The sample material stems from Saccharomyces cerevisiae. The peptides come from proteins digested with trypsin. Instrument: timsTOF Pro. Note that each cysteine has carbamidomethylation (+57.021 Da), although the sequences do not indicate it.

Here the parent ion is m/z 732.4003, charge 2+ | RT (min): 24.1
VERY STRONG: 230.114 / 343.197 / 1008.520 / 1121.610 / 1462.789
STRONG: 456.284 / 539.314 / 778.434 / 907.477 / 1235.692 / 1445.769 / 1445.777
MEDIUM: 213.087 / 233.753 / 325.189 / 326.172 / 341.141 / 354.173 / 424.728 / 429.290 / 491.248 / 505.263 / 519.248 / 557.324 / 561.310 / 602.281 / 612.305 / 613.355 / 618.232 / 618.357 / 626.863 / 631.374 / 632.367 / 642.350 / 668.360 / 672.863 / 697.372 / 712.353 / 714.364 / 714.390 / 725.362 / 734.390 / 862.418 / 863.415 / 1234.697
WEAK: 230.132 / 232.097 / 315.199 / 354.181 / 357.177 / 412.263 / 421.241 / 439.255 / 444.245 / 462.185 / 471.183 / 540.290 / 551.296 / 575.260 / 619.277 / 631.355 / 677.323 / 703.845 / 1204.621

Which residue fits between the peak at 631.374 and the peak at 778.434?
Delta = 147.060; match: phenylalanine (F) (residue mass 147.068).

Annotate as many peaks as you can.
* 631.374 = y5
* 778.434 = y6 +F
* 907.477 = y7 +E
* 1008.520 = y8 +T
* 1121.610 = y9 +I
* 561.310 = y9^2+
* 1234.697 = y10 +I
* 230.114 = b2 +TQ
* 343.197 = b3 +I
* 456.284 = b4 +I
* 557.324 = b5 +T
* 1204.621 = b10
* 613.355 = y5-18
* 672.863 = y11-18^2+
* 213.087 = b2-17
* 325.189 = b3-18
* 326.172 = b3-17
* 439.255 = b4-17
* 539.314 = b5-18
* 668.360 = b6-18
* 315.199 = a3
* 491.248 = int. ITEF
* 519.248 = int. FEEI

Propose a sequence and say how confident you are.
- TQIITEFEEIIK (confidence 99%)